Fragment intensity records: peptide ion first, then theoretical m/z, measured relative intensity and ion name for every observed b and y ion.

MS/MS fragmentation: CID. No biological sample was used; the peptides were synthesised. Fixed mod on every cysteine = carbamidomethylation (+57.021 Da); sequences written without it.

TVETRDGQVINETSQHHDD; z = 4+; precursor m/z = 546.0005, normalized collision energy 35
1342.660	2 b12
1294.566	1 y11
1195.497	8 y10
1082.413	68 y9
1024.475	2 b18^2
986.490	42 b9
968.370	42 y8
926.414	13 y16^2
898.432	8 b16^2
887.422	75 b8
839.328	90 y7
797.840	100 y14^2
759.363	63 b7
740.327	94 y13^2
738.280	128 y6
722.357	82 b13^2
711.816	101 y12^2
702.342	186 b6
693.982	938 y18^3
683.319	298 b18^3
651.248	309 y5
647.787	773 y11^2
644.977	94 b17^3
607.312	102 b11^2
599.290	473 b16^3
598.252	428 y10^2
587.315	77 b5
584.263	308 y15^3
550.291	21 b10^2
523.190	409 y4
493.887	285 y13^3
493.749	285 b9^2
484.689	279 y8^2
444.215	197 b8^2
432.193	78 y11^3
431.214	111 b4
420.168	189 y7^2
399.171	112 y10^3
386.131	81 y3
380.185	64 b7^2
369.644	57 y6^2
361.476	33 y9^3
351.674	42 b6^2
330.166	151 b3
326.128	45 y5^2
323.462	18 y8^3
294.161	37 b5^2
280.447	18 y7^3
262.098	56 y4^2
249.072	80 y2
201.123	999 b2
175.068	15 y4^3

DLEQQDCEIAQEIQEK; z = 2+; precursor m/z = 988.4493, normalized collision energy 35
1829.786	79 b15
1747.780	4 y14
1700.743	103 b14
1618.738	25 y13
1572.685	356 b13
1490.679	197 y12
1459.601	203 b12
1362.621	378 y11
1330.558	273 b11
1247.594	233 y10
1202.499	280 b10
1131.462	542 b9
1087.563	143 y9
1018.378	123 b8
958.520	244 y8
930.936	28 y15^2
889.336	53 b7
874.394	139 y14^2
845.436	999 y7
809.872	262 y13^2
774.399	388 y6
745.843	29 y12^2
729.305	69 b6
646.341	381 y5
624.300	3 y10^2
614.278	66 b5
544.285	2 y9^2
517.298	174 y4
486.219	30 b4
404.214	135 y3
358.161	17 b3
276.155	3 y2

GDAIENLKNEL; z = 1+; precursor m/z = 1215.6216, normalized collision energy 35
1158.600	9 y10
1084.527	999 b10
1043.573	430 y9
972.536	55 y8
955.484	292 b9
859.452	133 y7
841.441	169 b8
730.409	144 y6
713.346	377 b7
616.366	105 y5
600.262	52 b6
503.282	190 y4
486.219	30 b5
375.187	12 y3
357.177	19 b4

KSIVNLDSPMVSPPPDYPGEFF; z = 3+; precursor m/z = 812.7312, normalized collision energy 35
1840.915	1 b17
1677.852	1 b16
1368.719	1 b13
1351.620	13 y12
1271.666	86 b12
1252.552	97 y11
1184.634	67 b11
1165.520	139 y10
1136.054	804 b21^2
1085.566	126 b10
1068.467	26 y9
1062.520	999 b20^2
997.998	56 b19^2
971.415	39 y8
969.487	35 b18^2
954.525	23 b9
920.961	429 b17^2
874.362	17 y7
857.473	82 b8
839.429	37 b16^2
770.441	110 b7
759.335	107 y6
733.390	41 b14^2
655.414	55 b6
636.337	287 b12^2
596.271	228 y5
592.821	185 b11^2
543.287	32 b10^2
542.330	34 b5
499.219	35 y4
442.197	20 y3
429.240	15 b8^2
428.287	27 b4
329.218	19 b3
328.211	6 b6^2
313.155	133 y2
271.668	9 b5^2

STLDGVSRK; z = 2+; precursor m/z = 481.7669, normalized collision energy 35
875.495	4 y8
816.421	117 b8
774.447	267 y7
661.363	612 y6
660.320	9 b7
573.288	22 b6
546.336	999 y5
489.314	81 y4
438.251	136 y8^2
417.198	309 b4
408.714	20 b8^2
390.246	299 y3
387.727	738 y7^2
331.185	61 y6^2
303.214	34 y2
302.171	20 b3
273.672	118 y5^2
245.161	4 y4^2
189.087	161 b2
147.113	35 y1

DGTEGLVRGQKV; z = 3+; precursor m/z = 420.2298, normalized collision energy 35
1013.501	1 b10
828.421	1 b8
686.431	1 y6
672.320	1 b7
587.362	1 y5
573.251	9 b6
572.328	26 y11^2
571.302	46 b11^2
543.817	133 y10^2
507.254	5 b10^2
493.293	214 y9^2
460.167	4 b5
443.225	7 b9^2
431.261	18 y4
428.772	141 y8^2
414.714	999 b8^2
403.146	36 b4
400.261	19 y7^2
374.240	4 y3
343.719	42 y6^2
294.185	16 y5^2
274.103	25 b3
246.181	10 y2
216.134	3 y4^2
173.056	15 b2
118.086	1 y1

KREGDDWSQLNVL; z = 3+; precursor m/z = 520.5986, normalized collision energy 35
974.494	1 y8
974.433	1 b8
887.401	1 b7
859.467	5 y7
714.847	999 b12^2
701.321	7 b6
673.388	5 y6
665.313	874 b11^2
608.291	145 b10^2
586.356	7 y5
586.294	7 b5
551.749	48 b9^2
487.720	8 b8^2
471.267	73 b4
458.297	12 y4
444.204	237 b7^2
351.164	15 b6^2
345.213	15 y3
293.651	3 b5^2
285.203	2 b2
236.137	1 b4^2
231.170	47 y2
143.105	1 b2^2

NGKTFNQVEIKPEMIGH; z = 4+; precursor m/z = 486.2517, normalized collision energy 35
1131.579	1 b10
924.497	2 y8
914.475	1 y16^2
889.453	3 b8
865.451	1 b15^2
821.917	3 y14^2
811.413	5 y7
790.384	95 b7
771.393	6 y13^2
743.388	4 b13^2
697.858	9 y12^2
683.318	28 y6
678.867	10 b12^2
662.326	43 b6
640.837	62 y11^2
630.341	4 b11^2
609.986	172 y16^3
596.310	61 b16^3
590.978	79 y15^3
586.265	29 y5
577.303	548 b15^3
576.808	548 y10^2
566.293	20 b10^2
548.283	53 b5
548.280	53 y14^3
539.608	14 b14^3
527.273	999 y9^2
514.598	21 y13^3
509.751	52 b9^2
495.928	11 b13^3
462.752	156 y8^2
457.223	23 y4
452.914	33 b12^3
445.230	276 b8^2
427.560	42 y11^3
406.210	31 y7^2
401.214	14 b4
395.696	228 b7^2
384.874	117 y10^3
351.851	8 y9^3
342.163	20 y6^2
331.666	37 b6^2
326.182	6 y3
308.837	2 y8^3
300.167	21 b3
274.645	1 b5^2
271.143	2 y7^3
229.115	10 y4^2
213.098	9 y2
201.111	5 b4^2
172.072	5 b2
156.077	28 y1

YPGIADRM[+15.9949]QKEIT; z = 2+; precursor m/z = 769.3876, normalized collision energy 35
1374.705	1 y12
1305.626	3 b11
1277.652	18 y11
1220.630	5 y10
1176.583	33 b10
1107.546	57 y9
1048.488	41 b9
1036.509	25 y8
921.482	98 y7
920.429	12 b8
773.394	6 b7
709.858	999 b12^2
687.856	75 y12^2
653.316	375 b11^2
639.330	215 y11^2
618.346	22 y5
617.293	78 b6
610.819	8 y10^2
588.795	148 b10^2
554.277	8 y9^2
524.748	15 b9^2
518.758	1 y8^2
502.266	14 b5
490.287	24 y4
461.245	2 y7^2
460.718	3 b8^2
431.229	35 b4
387.201	1 b7^2
383.194	1 y6^2
362.192	6 y3
318.145	17 b3
261.123	7 b2
233.150	7 y2